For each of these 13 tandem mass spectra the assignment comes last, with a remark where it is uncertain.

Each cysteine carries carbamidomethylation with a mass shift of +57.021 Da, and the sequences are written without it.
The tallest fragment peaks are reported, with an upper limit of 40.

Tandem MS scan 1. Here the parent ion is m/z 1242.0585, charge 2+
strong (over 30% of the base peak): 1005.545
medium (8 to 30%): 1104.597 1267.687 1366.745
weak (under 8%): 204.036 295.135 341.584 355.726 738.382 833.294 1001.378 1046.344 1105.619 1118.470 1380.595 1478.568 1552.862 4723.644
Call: DFS(ph)DEEQSVVYVPGISAEGNVR(+6) (0.85)
Theoretical neutral mass: 2482.0997 Da; Protein: Protein hinderin (KIAA1328, Q86T90); Taxon: Homo sapiens; Residues the ladder does not order: D1-Q7, S8-V9, P13-I15, S16-R22
Peaks accounted for: 1005.545 [y10]; 1267.687 [y12]; 1104.597 [y11]; 1366.745 [y13]; 738.382 [y7]; 1118.470 [b10-H3PO4]; 1380.595 [b12-H3PO4]; 833.294 [b7-H3PO4]; 1552.862 [y15]; 1478.568 [b12]

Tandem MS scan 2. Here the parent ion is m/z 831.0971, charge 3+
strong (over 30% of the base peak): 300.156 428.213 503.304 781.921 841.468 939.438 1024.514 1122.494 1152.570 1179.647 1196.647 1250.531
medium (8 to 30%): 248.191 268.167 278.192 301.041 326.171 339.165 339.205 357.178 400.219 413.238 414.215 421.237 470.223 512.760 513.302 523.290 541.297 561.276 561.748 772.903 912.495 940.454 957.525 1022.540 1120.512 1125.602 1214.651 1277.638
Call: YIHFPVTVVSAPGLAPSAT(ph)PGAPR(+6) (0.65); else YIHFPVTVVSAPGLAPS(ph)ATPGAPR(+6) (0.25)
Protein: Histone-lysine N-methyltransferase 2B (KMT2B, Q9UMN6); Taxon: Homo sapiens
Peaks accounted for for the first candidate: 503.304 [y5]; 939.438 [y9]; 841.468 [y9-H3PO4]; 1179.647 [y13-H3PO4]; 1196.647 [b11-H2O]; 268.167 [internal PGL]; 470.223 [y9²⁺]; 513.302 [y11-H3PO4²⁺]; 1214.651 [b11]; 912.495 [y10-H3PO4]; 1277.638 [y13]; 339.205 [internal APGL]; 1125.602 [b10-H2O]; 957.525 [b8]; 561.276 [b4]; 523.290 [internal PGLAPS]; 421.237 [y9-H3PO4²⁺]; 278.192 [y2]; 414.215 [b3]

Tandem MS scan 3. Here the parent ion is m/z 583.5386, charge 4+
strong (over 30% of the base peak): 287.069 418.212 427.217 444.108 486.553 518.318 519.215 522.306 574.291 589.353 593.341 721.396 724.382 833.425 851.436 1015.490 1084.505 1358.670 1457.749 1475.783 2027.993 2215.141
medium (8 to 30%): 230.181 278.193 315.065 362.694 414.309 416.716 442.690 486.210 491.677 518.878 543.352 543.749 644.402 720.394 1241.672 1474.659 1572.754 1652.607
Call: QDGPMPK(+4)PHS(ph)VSLNDTETR(+6)K(+4) (0.40); else QDGPMPK(+4)PHSVS(ph)LNDTETR(+6)K(+4) (0.40); else QDGPMPK(+4)PHSVSLNDT(ph)ETR(+6)K(+4) (0.05)
Protein: Vesicle-associated membrane protein-associated protein A (VAPA, Q9P0L0); Taxon: Homo sapiens
Peaks accounted for for the first candidate: 1475.783 [y13-H3PO4]; 1241.672 [y11-H3PO4]; 543.352 [y4]; 414.309 [y3]; 644.402 [y5]

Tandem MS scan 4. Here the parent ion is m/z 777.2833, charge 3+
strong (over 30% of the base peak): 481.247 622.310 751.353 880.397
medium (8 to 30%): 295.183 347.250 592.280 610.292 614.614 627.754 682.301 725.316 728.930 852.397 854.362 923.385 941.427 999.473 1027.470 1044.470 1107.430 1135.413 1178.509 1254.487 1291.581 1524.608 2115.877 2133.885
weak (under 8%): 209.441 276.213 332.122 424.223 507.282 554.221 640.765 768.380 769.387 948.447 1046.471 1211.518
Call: R(+6)IACDEEFS(ph)DS(ph)EDEGEGGR(+6) (0.99)
Theoretical neutral mass: 2328.8282 Da; Protein: Histone deacetylase 2 (HDAC2, Q92769); Taxon: Homo sapiens; Residues the ladder does not order: R1-I2, S9-S11, G17-R19
Peaks accounted for: 880.397 [b7]; 481.247 [y5]; 751.353 [b6]; 622.310 [b5]; 725.316 [y7]; 610.292 [y6]; 295.183 [y3]; 1027.470 [b8]; 852.397 [a7]; 854.362 [y8]; 592.280 [y6-H2O]; 347.250 [b3]; 923.385 [y9-H3PO4]; 999.473 [a8]; 1211.518 [b10-H3PO4]; 276.213 [b2]; 507.282 [b4]; 424.223 [y4]

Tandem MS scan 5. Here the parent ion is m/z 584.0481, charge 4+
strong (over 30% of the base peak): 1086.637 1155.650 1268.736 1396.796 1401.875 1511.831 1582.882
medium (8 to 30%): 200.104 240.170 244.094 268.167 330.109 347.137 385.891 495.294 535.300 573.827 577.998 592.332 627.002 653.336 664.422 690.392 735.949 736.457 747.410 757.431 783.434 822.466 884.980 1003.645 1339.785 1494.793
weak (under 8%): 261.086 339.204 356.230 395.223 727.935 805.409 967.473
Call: GPIAQWADGAIS(ph)PNGHR(+6)PQLR(+6) (0.99)
Theoretical neutral mass: 2332.1629 Da; Residues the ladder does not order: G1-I3, Q5-W6, G9-A10, I11-S12, N14-R21
Peaks accounted for: 1396.796 [y13-H3PO4]; 1268.736 [y11-H3PO4]; 1511.831 [y14-H3PO4]; 1086.637 [y9]; 1582.882 [y15-H3PO4]; 1155.650 [y10-H3PO4]; 1494.793 [y13]; 1339.785 [y12-H3PO4]; 268.167 [b3]; 495.294 [y8²⁺]; 240.170 [a3]; 653.336 [b6]; 200.104 [internal AQ]; 884.980 [y16-H3PO4²⁺]; 244.094 [internal ADG]; 339.204 [b4]; 967.473 [b10]; 805.409 [y14²⁺]

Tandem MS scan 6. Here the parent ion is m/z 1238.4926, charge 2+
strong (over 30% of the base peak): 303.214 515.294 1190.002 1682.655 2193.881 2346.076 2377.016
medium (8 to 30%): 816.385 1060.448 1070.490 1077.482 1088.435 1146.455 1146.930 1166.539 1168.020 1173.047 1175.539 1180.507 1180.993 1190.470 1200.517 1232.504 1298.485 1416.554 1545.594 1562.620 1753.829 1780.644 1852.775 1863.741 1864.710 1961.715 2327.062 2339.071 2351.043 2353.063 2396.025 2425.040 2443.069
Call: AIPEDAVHEDS(ph)GDEDGEDPDKR (0.90)
Theoretical neutral mass: 2474.9711 Da; Protein: Histone deacetylase 2 (HDAC2, Q92769); Taxon: Homo sapiens; Residues the ladder does not order: A1-V7, H8-D10, G12-D13, G16-D18, P19-D20, K21-R22
Peaks accounted for: 2193.881 [y20-H3PO4]; 515.294 [y4]; 303.214 [y2]; 1682.655 [y15-H3PO4]; 816.385 [y7]; 1416.554 [b13]; 1863.741 [b18-H3PO4]; 1852.775 [y17-H3PO4]; 1545.594 [b14]; 1060.448 [y9]; 1077.482 [b10]; 1232.504 [y11]; 1562.620 [b15-H3PO4]; 1961.715 [b18]; 1780.644 [y15]

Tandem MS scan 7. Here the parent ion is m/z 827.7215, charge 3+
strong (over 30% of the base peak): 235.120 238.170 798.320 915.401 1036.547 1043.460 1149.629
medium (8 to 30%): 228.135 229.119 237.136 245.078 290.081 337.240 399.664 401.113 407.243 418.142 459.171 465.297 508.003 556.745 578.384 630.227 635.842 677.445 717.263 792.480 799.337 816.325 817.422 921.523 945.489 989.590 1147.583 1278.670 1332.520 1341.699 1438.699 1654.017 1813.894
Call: HPS(ph)VESVVQCEIDEDVIQVSK(+4) (0.98)
Theoretical neutral mass: 2480.1444 Da; Protein: Spermidine synthase (SRM, P19623); Taxon: Homo sapiens; Residues the ladder does not order: H1-P2, S3-E5, S20-K21
Peaks accounted for: 1036.547 [y9]; 915.401 [b8]; 798.320 [b7-H2O]; 1149.629 [y10]; 238.170 [y2]; 1043.460 [b9]; 235.120 [b2]; 465.297 [y4]; 578.384 [y5]; 816.325 [b7]; 792.480 [y7]; 1278.670 [y11]; 921.523 [y8]; 337.240 [y3]; 290.081 [internal CE]; 817.422 [b8-H3PO4]; 1438.699 [y12]; 677.445 [y6]; 228.135 [internal VQ]; 630.227 [b5]; 945.489 [b9-H3PO4]; 245.078 [internal DE]; 1332.520 [b11]; 399.664 [b7-H2O²⁺]; 459.171 [internal DEDV]; 418.142 [internal QCE]; 717.263 [b6]; 229.119 [internal VE]

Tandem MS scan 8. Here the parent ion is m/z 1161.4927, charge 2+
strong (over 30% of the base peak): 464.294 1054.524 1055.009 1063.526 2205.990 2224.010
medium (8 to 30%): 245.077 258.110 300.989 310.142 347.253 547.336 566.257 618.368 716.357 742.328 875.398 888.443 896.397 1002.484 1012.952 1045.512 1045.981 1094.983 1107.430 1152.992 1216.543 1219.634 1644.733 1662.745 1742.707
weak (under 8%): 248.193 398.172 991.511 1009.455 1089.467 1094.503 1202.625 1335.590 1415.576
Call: EAGLSQS(ph)HDDLSNATAT(ph)PSVR(+6) (0.50); else EAGLS(ph)QSHDDLSNATAT(ph)PSVR(+6) (0.25); else EAGLSQSHDDLS(ph)NATAT(ph)PSVR(+6) (0.10)
Protein: Phospholipid transfer protein C2CD2L (C2CD2L, O14523); Taxon: Homo sapiens
Peaks accounted for for the first candidate: 464.294 [y4]; 618.368 [y6-H3PO4]; 547.336 [y5-H3PO4]; 1219.634 [y12-H3PO4]; 1152.992 [prec-NH3²⁺]; 1002.484 [y9]; 258.110 [b3]; 716.357 [y6]; 888.443 [y8]; 1202.625 [y11]; 991.511 [y10-H3PO4]

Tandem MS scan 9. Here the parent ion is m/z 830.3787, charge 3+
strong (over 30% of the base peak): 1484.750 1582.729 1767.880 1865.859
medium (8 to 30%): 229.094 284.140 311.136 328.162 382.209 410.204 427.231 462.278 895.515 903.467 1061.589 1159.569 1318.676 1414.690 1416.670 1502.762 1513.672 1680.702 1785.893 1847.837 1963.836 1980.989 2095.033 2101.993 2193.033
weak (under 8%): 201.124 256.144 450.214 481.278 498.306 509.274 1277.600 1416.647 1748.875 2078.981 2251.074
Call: VVNGGVPWPS(ph)PCPS(ph)PSSR(+6)PPSR(+6) (0.85)
Theoretical neutral mass: 2488.1163 Da; Protein: Ataxin-2 (ATXN2, Q99700); Taxon: Homo sapiens; Residues the ladder does not order: V1-G5, P7-W8, P9-S10, P11-C12, P13-S14, P15-R18, P19-R22
Peaks accounted for: 1865.859 [y16-H3PO4]; 1582.729 [y14-H3PO4]; 1963.836 [y16]; 1680.702 [y14]; 328.162 [internal VNGG]; 895.515 [y8]; 1318.676 [y12-H3PO4]; 427.231 [b5]; 462.278 [y4]; 410.204 [b5-NH3]; 229.094 [internal NGG]; 284.140 [internal PW]; 1061.589 [y10-H3PO4]; 1159.569 [y10]; 2078.981 [y19-H3PO4]; 256.144 [internal PW-CO]; 1416.647 [y12]; 509.274 [b6-NH3]

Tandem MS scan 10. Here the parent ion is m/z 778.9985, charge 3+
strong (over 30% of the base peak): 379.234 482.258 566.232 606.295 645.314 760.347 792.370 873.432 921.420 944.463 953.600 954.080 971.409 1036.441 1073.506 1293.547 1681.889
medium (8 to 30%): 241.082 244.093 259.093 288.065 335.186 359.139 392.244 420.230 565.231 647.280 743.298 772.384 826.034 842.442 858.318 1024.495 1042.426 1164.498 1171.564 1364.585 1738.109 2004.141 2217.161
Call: GR(+6)AEGEWEDQEALDYFS(ph)DK(+4) (0.99)
Theoretical neutral mass: 2333.9723 Da; Protein: Bcl-2-associated transcription factor 1 (BCLAF1, Q9NYF8); Taxon: Homo sapiens; Residues the ladder does not order: G1-E4, G5-E6, Y15-K19
Peaks accounted for: 1036.441 [b9]; 921.420 [b8]; 606.295 [b6]; 792.370 [b7]; 760.347 [y6-H3PO4]; 944.463 [y8-H3PO4]; 873.432 [y7-H3PO4]; 645.314 [y5-H3PO4]; 482.258 [y4-H3PO4]; 971.409 [y7]; 1073.506 [y9-H3PO4]; 1293.547 [b11]; 1164.498 [b10]; 858.318 [y6]; 335.186 [y3-H3PO4]; 647.280 [b11²⁺]; 244.093 [internal DQ]; 743.298 [y5]; 1364.585 [b12]; 420.230 [b4]

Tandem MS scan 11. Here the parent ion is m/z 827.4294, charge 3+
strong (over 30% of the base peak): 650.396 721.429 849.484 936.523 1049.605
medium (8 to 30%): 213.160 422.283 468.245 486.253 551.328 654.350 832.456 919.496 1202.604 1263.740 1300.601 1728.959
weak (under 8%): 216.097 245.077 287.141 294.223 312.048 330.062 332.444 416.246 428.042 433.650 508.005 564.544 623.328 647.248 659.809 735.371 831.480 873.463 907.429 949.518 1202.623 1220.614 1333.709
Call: VLGSEPAPVS(ph)AETLLSQAVEQLR(+6) (0.98)
Theoretical neutral mass: 2479.2667 Da; Protein: Pleckstrin homology domain-containing family O member 2 (PLEKHO2, Q8TD55); Taxon: Homo sapiens; Residues the ladder does not order: V1-L2, G3-E5, P6-A7, P8-E12, T13-L14, L22-R23
Peaks accounted for: 936.523 [y8]; 721.429 [y6]; 1049.605 [y9]; 650.396 [y5]; 849.484 [y7]; 551.328 [y4]; 1300.601 [b13-H2O]; 654.350 [b7]; 1728.959 [y16-H3PO4]; 486.253 [b5]; 919.496 [b10-H3PO4]; 468.245 [b5-H2O]; 422.283 [y3]; 1263.740 [y11]; 832.456 [b9-H2O]; 213.160 [b2]; 294.223 [y2]; 216.097 [internal SQ]; 1333.709 [b14-H3PO4]; 1220.614 [b13-H3PO4]; 831.480 [y7-H2O]; 416.246 [y7-H2O²⁺]

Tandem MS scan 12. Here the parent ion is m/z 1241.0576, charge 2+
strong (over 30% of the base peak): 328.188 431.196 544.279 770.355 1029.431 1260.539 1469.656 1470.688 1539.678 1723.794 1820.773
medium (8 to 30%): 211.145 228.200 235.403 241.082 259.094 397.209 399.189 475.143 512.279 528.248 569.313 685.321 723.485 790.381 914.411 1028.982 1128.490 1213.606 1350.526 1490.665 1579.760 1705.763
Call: VDLVSFPSS(ph)PIMVDNDSSGTSDK(+4) (0.75); else VDLVSFPS(ph)SPIMVDNDSSGTSDK(+4) (0.10)
Protein: Trimethylguanosine synthase (TGS1, Q96RS0); Taxon: Homo sapiens
Peaks accounted for for the first candidate: 1029.431 [y10]; 1820.773 [y17]; 1469.656 [y14]; 328.188 [b3]; 1128.490 [y11]; 685.321 [y7]; 914.411 [y9]

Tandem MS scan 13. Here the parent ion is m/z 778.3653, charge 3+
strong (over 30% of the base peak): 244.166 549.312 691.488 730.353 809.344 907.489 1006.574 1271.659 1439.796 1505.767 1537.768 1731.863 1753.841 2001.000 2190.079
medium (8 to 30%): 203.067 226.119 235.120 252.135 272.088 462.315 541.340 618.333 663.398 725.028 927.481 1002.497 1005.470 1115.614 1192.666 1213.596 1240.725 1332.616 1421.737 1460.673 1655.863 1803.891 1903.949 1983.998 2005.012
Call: TS(ph)PNGNDTSSVSGWGDPK(+4)PALR(+6) (0.30); else T(ph)SPNGNDTSSVSGWGDPK(+4)PALR(+6) (0.15); else TSPNGNDTSSVS(ph)GWGDPK(+4)PALR(+6) (0.05)
Peaks accounted for for the first candidate: 691.488 [y6]; 462.315 [y4]; 927.481 [y18²⁺]

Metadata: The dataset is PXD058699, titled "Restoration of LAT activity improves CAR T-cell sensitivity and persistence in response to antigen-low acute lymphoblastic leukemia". The biological source of the sample is Homo sapiens. Cleavage enzyme: trypsin. Which instrument? Q Exactive HF-X. Where isotope peaks gave a fragment's charge, it was converted to its singly charged m/z.